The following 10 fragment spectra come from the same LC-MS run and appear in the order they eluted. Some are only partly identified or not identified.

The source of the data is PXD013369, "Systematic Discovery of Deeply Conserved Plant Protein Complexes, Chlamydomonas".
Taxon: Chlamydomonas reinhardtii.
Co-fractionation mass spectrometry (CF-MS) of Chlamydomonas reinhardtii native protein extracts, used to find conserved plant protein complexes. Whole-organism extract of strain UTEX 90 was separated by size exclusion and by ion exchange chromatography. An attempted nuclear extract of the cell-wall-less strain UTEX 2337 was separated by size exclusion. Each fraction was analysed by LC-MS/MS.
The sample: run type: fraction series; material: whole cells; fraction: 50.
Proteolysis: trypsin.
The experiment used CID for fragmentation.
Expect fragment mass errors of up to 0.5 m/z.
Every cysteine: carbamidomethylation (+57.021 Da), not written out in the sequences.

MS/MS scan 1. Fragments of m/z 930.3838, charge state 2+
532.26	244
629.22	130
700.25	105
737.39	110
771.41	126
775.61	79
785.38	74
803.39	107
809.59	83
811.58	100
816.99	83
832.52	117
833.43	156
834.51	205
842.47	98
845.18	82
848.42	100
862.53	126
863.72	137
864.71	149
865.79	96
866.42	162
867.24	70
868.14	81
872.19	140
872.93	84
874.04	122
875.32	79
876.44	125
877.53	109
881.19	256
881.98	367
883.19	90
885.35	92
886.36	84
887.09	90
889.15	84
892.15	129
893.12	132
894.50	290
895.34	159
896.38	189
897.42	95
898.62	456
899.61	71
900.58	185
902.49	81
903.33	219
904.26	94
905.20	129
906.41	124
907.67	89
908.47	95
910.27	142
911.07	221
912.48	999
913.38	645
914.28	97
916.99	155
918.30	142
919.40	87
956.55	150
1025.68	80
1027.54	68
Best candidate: ATADDDEDAGGAAAGGDAGPR
Conf.: probable, 90%
Other contenders: n/a
Error: -1.9 ppm; Cleavages seen: 5 of 20; Organism: Chlamydomonas reinhardtii
Ion assignments: 629.22 y7, 771.41 y9, 842.47 y10, 956.55 y12, 1027.54 y13, 833.43 b8, 876.44 a9, 700.25 b7-H2O or y8

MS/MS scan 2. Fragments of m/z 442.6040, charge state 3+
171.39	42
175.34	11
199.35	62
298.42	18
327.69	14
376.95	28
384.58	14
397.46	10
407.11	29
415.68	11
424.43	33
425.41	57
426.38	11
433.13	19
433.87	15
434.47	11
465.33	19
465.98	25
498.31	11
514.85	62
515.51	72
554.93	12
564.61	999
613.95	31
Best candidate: VVVVVCNLKPAK
Conf.: confident, 99%
Other contenders: n/a
Error: +0.1 ppm; Cleavages seen: 3 of 11; Organism: Chlamydomonas reinhardtii
Ion assignments: 514.85 y9^2+, 564.61 y10^2+, 613.95 y11^2+, 199.35 b2, 425.41 y4-H2O, 171.39 a2, 426.38 y4-H2O 13C

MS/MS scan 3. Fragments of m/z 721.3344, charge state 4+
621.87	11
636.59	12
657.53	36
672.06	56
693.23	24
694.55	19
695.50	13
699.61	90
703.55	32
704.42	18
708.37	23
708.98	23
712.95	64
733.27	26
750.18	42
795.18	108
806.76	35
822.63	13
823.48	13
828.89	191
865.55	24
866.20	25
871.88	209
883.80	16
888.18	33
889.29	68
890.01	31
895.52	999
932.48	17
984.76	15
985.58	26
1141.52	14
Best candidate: AQAETGEVKGHYLNATAGTCEEMMKR
Conf.: probable, 90%
Other contenders: n/a
Error: -2.5 ppm; Cleavages seen: 5 of 25; Organism: Chlamydomonas reinhardtii
Ion assignments: 657.53 y11^2+, 888.18 y15^2+, 699.61 y18^3+, 795.18 y21^3+, 895.52 y24^3+, 871.88 b17^2+ or y23^3+

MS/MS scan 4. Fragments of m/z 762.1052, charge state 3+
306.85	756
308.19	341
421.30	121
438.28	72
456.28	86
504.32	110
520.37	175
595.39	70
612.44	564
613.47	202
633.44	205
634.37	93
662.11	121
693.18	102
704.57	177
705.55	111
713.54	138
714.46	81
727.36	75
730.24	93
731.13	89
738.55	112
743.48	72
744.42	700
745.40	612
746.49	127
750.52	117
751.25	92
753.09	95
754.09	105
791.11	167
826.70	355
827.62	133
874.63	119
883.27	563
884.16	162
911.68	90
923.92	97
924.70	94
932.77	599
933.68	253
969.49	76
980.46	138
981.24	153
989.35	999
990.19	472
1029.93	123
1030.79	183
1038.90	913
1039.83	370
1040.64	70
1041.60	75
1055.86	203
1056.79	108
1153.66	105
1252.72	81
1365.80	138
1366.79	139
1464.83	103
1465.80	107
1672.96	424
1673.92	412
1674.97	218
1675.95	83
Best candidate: AHVIVIAATNRPNSIDPALRR
Conf.: confident, 99%
Other contenders: n/a
Error: +0.6 ppm; Cleavages seen: 12 of 20; Organism: Chlamydomonas reinhardtii
Ion assignments: 612.44 y5, 306.85 y5^2+, 727.36 y6, 1041.60 y9, 504.32 y13^3+, 791.11 y14^2+, 826.70 y15^2+, 883.27 y16^2+, 932.77 y17^2+, 989.35 y18^2+, 1038.90 y19^2+, 738.55 y20^3+, 308.19 b3, 421.30 b4, 520.37 b5, 633.44 b6, 704.57 b7, 1672.96 b16, 1055.86 b20^2+, 595.39 y5-NH3, 613.47 y5 13C, 634.37 b6 13C, 1673.92 b16 13C

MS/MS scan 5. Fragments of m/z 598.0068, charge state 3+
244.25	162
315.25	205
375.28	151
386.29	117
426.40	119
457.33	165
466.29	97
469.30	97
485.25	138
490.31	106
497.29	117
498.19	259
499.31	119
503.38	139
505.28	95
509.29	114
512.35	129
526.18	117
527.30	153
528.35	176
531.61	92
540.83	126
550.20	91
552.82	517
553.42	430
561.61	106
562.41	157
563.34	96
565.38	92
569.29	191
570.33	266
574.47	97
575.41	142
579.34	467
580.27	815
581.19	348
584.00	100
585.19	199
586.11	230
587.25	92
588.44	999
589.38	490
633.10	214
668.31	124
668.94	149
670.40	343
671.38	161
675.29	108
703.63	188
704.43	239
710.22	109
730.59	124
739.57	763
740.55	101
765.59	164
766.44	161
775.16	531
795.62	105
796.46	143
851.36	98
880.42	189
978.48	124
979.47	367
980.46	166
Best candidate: AGAAKPAAAAAATVAAAAAAPK
Conf.: probable, 90%
Other contenders: n/a
Error: -1.0 ppm; Cleavages seen: 8 of 21; Organism: Chlamydomonas reinhardtii
Ion assignments: 244.25 y2, 315.25 y3, 386.29 y4, 457.33 y5, 528.35 y6, 670.40 y8, 851.36 b11, 426.40 b11^2+, 512.35 b13^2+, 633.10 b16^2+, 668.31 b17^2+, 739.57 b19^2+, 775.16 b20^2+, 552.82 b14-H2O^2+, 588.44 b15-H2O^2+, 671.38 y8 13C

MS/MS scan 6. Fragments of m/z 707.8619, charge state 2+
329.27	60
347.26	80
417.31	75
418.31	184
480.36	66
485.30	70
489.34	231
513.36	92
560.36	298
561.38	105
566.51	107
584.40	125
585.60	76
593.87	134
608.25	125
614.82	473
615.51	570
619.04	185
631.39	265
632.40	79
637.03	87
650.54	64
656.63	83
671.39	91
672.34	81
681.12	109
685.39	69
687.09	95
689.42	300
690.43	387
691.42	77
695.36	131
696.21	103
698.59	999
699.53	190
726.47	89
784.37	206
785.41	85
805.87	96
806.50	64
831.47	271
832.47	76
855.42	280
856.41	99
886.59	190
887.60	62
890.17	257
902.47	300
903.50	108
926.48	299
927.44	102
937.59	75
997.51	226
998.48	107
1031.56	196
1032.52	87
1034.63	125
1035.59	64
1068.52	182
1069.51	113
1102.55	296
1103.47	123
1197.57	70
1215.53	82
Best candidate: AAAVAEAEAAAAAEAK
Conf.: confident, 99%
Other contenders: n/a
Error: -0.5 ppm; Cleavages seen: 11 of 15; Organism: Chlamydomonas reinhardtii
Ion assignments: 347.26 y3, 418.31 y4, 489.34 y5, 560.36 y6, 631.39 y7, 831.47 y9, 902.47 y10, 1031.56 y11, 1102.55 y12, 637.03 y14^2+, 513.36 b6, 584.40 b7, 784.37 b9, 855.42 b10, 926.48 b11, 997.51 b12, 1068.52 b13, 1197.57 b14, 329.27 y3-H2O, 695.36 b8-H2O, 485.30 a6, 698.59 precursor-H2O^2+, 561.38 y6 13C, 632.40 y7 13C, 785.41 b9 13C, 832.47 y9 13C, 856.41 b10 13C, 903.50 y10 13C, 927.44 b11 13C, 998.48 b12 13C, 1032.52 y11 13C, 1069.51 b13 13C, 1103.47 y12 13C

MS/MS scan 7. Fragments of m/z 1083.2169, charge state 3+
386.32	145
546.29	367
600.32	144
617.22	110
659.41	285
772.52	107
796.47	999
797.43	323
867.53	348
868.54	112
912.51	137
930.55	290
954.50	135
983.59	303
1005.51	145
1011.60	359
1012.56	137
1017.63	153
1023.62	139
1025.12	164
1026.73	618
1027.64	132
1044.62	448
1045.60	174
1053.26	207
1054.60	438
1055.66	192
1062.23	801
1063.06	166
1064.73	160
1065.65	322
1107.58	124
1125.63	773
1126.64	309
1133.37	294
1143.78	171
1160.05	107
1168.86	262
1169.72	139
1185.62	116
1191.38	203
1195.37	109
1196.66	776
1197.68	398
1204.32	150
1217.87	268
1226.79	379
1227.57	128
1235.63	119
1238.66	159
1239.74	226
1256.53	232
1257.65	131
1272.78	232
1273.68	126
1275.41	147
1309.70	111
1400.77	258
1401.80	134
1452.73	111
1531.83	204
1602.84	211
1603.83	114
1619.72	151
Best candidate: VLSEAAGAAAAAAAAPAAVGAAGGSSGSAGSAPVVDGPGR
Conf.: probable, 90%
Other contenders: n/a
Error: +1.8 ppm; Cleavages seen: 14 of 39; Organism: Chlamydomonas reinhardtii
Ion assignments: 386.32 y4, 600.32 y6, 796.47 y8, 867.53 y9, 954.50 y10, 1011.60 y11, 1400.77 y16, 1026.73 y25^2+, 1062.23 y26^2+, 1133.37 y28^2+, 1168.86 y29^2+, 1204.32 y30^2+, 1239.74 y31^2+, 912.51 b11, 983.59 b12, 1054.60 b13, 1125.63 b14, 1196.66 b15, 1191.38 b31^2+, 1017.63 y25-H2O^2+, 1053.26 y26-H2O^2+, 1107.58 b14-H2O, 1217.87 b32-H2O^2+, 1226.79 b32^2+ or y14, 1275.41 y32^2+ or b33^2+, 797.43 y8 13C, 868.54 y9 13C, 1012.56 y11 13C, 1055.66 b13 13C, 1126.64 b14 13C, 1197.68 b15 13C, 1401.80 y16 13C

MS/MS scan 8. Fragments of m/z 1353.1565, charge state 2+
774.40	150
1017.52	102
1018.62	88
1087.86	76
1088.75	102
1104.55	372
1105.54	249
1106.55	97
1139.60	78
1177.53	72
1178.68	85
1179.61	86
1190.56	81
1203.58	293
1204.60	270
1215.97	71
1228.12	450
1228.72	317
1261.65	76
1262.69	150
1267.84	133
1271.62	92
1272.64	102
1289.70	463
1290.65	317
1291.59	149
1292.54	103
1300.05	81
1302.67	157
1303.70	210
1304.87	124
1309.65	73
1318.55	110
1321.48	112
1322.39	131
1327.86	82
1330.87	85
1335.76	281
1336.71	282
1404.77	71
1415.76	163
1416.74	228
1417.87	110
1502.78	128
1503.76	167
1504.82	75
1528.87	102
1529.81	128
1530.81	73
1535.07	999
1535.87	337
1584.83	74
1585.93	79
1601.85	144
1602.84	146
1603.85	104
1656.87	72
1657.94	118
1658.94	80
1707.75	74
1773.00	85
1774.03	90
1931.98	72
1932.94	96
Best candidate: NMITGAAQM(ox)DGAILVVSGADGPM(ox)PQTK
Conf.: possible, 60%
Other contenders: NM(ox)ITGAAQMDGAILVVSGADGPM(ox)PQTK (unlikely, 25%)
The doubt is over which residue is modified.
Organism: Chlamydomonas reinhardtii
Ion assignments under the best match: 774.40 y7, 1017.52 y10, 1104.55 y11, 1203.58 y12, 1302.67 y13, 1415.76 y14, 1528.87 y15, 1656.87 y17, 1177.53 b12, 1502.78 b15, 1601.85 b16, 1931.98 b20, 1272.64 b13-H2O, 1584.83 b16-NH3, 1105.54 y11 13C, 1204.60 y12 13C, 1585.93 b16-NH3 13C, 1602.84 b16 13C, 1932.94 b20 13C

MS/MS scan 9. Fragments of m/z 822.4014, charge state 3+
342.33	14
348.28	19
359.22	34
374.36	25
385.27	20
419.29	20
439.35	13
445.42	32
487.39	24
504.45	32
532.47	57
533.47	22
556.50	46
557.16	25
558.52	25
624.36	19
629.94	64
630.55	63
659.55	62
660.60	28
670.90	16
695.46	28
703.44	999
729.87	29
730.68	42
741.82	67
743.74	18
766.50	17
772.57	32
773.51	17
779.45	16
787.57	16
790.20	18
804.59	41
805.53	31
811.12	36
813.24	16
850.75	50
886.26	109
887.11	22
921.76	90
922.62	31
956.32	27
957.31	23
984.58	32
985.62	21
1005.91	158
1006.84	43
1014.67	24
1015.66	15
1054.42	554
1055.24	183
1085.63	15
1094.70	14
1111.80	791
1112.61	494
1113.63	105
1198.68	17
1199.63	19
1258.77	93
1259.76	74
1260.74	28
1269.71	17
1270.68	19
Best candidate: DQDPPAAAAAAGAAAAAAAAEVEDGGKK
Conf.: probable, 90%
Other contenders: n/a
Error: -0.3 ppm; Cleavages seen: 6 of 27; Organism: Chlamydomonas reinhardtii
Ion assignments: 504.45 y5, 886.26 y21^2+, 921.76 y22^2+, 1005.91 y24^2+, 1054.42 y25^2+, 703.44 y25^3+, 1111.80 y26^2+, 359.22 b3, 695.46 b7

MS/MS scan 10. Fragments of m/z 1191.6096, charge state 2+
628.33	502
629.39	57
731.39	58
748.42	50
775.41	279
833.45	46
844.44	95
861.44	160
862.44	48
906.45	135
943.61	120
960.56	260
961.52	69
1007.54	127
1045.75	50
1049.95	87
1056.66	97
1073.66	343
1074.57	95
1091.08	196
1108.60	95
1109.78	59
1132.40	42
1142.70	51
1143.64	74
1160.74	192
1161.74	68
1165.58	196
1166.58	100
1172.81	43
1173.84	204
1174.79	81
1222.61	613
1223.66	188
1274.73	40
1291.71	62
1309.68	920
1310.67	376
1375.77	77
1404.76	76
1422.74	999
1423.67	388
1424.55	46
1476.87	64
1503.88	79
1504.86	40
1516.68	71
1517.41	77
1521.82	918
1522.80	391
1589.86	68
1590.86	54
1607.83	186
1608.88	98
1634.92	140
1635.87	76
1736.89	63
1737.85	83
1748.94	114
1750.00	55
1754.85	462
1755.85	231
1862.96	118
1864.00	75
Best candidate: KDLYNNIVLSGGTTMFPGIADR
Conf.: confident, 99%
Other contenders: n/a
Error: -0.1 ppm; Cleavages seen: 13 of 21; Organism: Chlamydomonas reinhardtii
Ion assignments: 628.33 y6, 775.41 y7, 906.45 y8, 1007.54 y9, 1108.60 y10, 1165.58 y11, 1222.61 y12, 1309.68 y13, 1422.74 y14, 1521.82 y15, 1634.92 y16, 1748.94 y17, 1862.96 y18, 748.42 b6, 861.44 b7, 960.56 b8, 1073.66 b9, 1160.74 b10, 1274.73 b12, 1375.77 b13, 1476.87 b14, 1607.83 b15, 1754.85 b16, 1291.71 y13-H2O, 1404.76 y14-H2O, 1503.88 y15-H2O, 731.39 b6-NH3, 844.44 b7-NH3, 943.61 b8-NH3, 1056.66 b9-NH3, 1142.70 b10-H2O, 1143.64 b10-NH3, 1589.86 b15-H2O, 1736.89 b16-H2O, 1737.85 b16-NH3, 833.45 a7, 1045.75 a9, 629.39 y6 13C, 862.44 b7 13C, 961.52 b8 13C, 1074.57 b9 13C, 1109.78 y10 13C, 1161.74 b10 13C, 1166.58 y11 13C, 1223.66 y12 13C, 1310.67 y13 13C, 1423.67 y14 13C, 1522.80 y15 13C, 1608.88 b15 13C, 1635.87 y16 13C, 1750.00 y17 13C, 1755.85 b16 13C, 1864.00 y18 13C